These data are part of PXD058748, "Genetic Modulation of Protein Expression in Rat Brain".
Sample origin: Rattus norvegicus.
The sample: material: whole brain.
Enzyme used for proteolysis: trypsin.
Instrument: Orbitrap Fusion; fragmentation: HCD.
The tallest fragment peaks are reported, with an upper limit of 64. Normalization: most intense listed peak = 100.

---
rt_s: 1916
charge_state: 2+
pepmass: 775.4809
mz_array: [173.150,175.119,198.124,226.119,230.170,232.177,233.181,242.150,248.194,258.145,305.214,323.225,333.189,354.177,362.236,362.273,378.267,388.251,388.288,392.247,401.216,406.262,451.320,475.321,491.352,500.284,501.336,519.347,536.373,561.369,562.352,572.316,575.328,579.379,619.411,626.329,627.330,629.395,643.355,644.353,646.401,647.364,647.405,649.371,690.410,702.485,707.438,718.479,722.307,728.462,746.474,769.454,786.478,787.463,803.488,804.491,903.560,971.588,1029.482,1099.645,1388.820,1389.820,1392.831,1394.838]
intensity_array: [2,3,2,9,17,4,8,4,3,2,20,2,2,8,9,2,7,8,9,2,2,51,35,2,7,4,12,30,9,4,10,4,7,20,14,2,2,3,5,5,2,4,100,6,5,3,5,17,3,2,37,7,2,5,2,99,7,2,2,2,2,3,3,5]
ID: (+304.21)-TIQVPQQK(+304.21)
Certainty: 99%
Formula: C57[13C]14H122N14[15N]4O19
Share of listed intensity explained: 77%
Cleavages seen: 7 of 7
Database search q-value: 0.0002
Observed mass: 1548.947 Da
Marked peaks: 198.124 int(PQ-CO), 226.119 int(PQ), 242.150 int(IQ), 305.214 intact tag, 354.177 int(PQQ), 378.267 a1, 406.262 b1, 451.320 y1, 491.352 a2, 501.336 b2-H2O, 519.347 b2, 561.369 y2-H2O, 562.352 y2-NH3, 579.379 y2, 619.411 a3, 629.395 b3-H2O, 647.405 b3, 690.410 y3-NH3, 707.438 y3, 718.479 a4, 728.462 b4-H2O, 746.474 b4, 786.478 y4-H2O, 787.463 y4-NH3, 804.491 y4, 903.560 y5, 971.588 b6, 1099.645 b7